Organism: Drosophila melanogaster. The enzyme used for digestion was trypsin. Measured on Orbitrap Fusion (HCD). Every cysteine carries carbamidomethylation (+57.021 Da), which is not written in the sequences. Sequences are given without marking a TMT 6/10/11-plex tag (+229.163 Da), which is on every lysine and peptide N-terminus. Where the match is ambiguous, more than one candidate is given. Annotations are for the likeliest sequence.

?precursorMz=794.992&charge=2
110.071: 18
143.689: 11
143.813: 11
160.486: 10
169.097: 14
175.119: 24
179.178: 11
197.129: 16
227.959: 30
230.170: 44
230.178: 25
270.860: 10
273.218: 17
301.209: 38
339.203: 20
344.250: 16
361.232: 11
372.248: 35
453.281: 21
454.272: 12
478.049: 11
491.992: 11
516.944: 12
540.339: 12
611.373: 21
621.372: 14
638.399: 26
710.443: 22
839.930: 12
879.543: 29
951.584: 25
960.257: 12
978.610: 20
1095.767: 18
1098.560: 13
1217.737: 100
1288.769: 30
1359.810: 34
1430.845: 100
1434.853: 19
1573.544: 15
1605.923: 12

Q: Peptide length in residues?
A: Residues: 15.

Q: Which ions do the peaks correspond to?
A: 175.119 = y1 +R, 638.399 = y6, 879.543 = y9 +VAA, 978.610 = y10 +V, 1217.737 = y13 +PAA, 1288.769 = y14 +A, 301.209 = b1 +A, 372.248 = b2 +A, 540.339 = b4 +PA, 611.373 = b5 +A, 710.443 = b6 +V, 951.584 = b9 +VAA, 453.281 = y4-NH3, 621.372 = y6-NH3, 344.250 = a2, 169.097 = internal AP, 197.129 = internal PV, 339.203 = internal PAAV, 230.170 = whole tag

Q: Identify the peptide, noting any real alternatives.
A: AAPAAVVAAPAPVVR 99%

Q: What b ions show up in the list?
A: b1, b2, b4, b5, b6 and b9.